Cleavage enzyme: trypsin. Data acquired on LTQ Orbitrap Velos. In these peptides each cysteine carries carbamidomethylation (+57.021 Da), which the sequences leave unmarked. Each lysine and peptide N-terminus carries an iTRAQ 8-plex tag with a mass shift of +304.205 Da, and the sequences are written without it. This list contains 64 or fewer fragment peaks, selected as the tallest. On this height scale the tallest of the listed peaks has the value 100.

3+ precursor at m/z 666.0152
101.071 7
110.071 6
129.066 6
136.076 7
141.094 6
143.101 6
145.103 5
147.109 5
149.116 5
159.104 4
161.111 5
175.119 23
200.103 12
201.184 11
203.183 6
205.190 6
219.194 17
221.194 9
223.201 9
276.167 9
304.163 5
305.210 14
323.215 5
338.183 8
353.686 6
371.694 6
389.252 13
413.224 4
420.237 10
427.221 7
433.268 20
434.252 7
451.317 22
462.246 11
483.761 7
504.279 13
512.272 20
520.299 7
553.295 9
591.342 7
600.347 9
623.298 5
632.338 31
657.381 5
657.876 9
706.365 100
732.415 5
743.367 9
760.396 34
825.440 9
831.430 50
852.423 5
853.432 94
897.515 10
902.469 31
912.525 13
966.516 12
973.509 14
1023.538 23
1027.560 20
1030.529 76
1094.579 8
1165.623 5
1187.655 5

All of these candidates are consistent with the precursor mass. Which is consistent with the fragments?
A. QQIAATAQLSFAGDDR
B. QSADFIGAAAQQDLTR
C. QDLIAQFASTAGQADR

B
Matched b and y ions stand at 2 for A, 19 for B and 2 for C.

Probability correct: 0.99
Peaks accounted for:
101.071 → imm Q
129.066 → int GA
175.119 → y1
200.103 → int AQ
276.167 → y2
305.210 → intact tag
371.694 → y6-18^2+
389.252 → y3
433.268 → b1
504.279 → y4
520.299 → b2
591.342 → b3
632.338 → y5
706.365 → b4
743.367 → y6-17
760.396 → y6
825.440 → a5
831.430 → y7
853.432 → b5
902.469 → y8
966.516 → b6
973.509 → y9
1023.538 → b7
1030.529 → y10
1094.579 → b8
1165.623 → b9